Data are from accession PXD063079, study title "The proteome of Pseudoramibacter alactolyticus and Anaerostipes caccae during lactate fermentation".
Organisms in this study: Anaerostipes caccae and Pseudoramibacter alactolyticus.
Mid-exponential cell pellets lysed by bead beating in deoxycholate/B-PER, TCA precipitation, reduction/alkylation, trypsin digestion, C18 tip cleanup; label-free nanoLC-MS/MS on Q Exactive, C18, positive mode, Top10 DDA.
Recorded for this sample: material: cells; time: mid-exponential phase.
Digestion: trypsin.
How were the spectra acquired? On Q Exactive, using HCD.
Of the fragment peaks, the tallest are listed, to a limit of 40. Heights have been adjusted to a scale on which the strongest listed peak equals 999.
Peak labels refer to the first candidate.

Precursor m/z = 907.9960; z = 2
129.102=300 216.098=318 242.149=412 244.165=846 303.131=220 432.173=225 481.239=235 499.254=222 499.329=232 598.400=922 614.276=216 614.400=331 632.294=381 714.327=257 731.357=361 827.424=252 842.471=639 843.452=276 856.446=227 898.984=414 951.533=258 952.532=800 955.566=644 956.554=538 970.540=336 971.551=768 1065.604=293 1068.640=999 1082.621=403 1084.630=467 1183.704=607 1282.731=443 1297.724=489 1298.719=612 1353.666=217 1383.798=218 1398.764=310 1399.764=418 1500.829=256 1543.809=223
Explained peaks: no assignments
Sequences that fit: no reliable match